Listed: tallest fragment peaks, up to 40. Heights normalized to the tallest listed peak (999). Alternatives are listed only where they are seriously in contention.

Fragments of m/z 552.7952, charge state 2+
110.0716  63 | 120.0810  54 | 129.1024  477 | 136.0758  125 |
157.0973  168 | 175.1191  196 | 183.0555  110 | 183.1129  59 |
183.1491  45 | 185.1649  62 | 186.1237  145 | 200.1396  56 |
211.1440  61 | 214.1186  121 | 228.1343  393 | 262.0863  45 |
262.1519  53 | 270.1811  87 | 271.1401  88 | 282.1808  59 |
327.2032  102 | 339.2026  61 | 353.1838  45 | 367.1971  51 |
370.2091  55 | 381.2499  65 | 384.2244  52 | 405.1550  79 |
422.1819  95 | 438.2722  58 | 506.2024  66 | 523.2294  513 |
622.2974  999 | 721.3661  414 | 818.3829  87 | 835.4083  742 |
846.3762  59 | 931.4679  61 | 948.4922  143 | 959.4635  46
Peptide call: GVINVVTC(cam)SR
Confidence: secure
Modified residues: carbamidomethylation on C8
Theoretical neutral mass: 1103.5757 Da
Error: +0.1 ppm
Share of listed intensity explained: 82%
Cleavages seen: 8 of 9
Neutral mass: 1103.576 Da
Ions assigned: a(2) (129.1024); b(2) (157.0973); y(1) (175.1191); internal NV-CO (186.1237); internal IN-CO (200.1396); internal NV (214.1186); internal IN (228.1343); internal TC(cam) (262.0863); y(2) (262.1519); b(3) (270.1811); internal VIN (327.2032); b(4)-NH3 (367.1971); b(4) (384.2244); y(3)-NH3 (405.1550); y(3) (422.1819); y(4)-NH3 (506.2024); y(4) (523.2294); y(5) (622.2974); y(6) (721.3661); y(7)-NH3 (818.3829); y(7) (835.4083); y(8)-NH3 (931.4679); y(8) (948.4922)

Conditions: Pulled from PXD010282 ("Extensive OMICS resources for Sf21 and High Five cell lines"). The study covers Spodoptera frugiperda and Trichoplusia ni. Sample conditions: strain: Sf21; material: cells; extract: tryptic peptides, high pH reversed-phase prefractionated; method: MaxQuant Andromeda peak list, HCD FTMS. The peptides result from digestion with trypsin. Peaks come from MaxQuant's processed lists, in which most multiply charged fragments are given as 1+.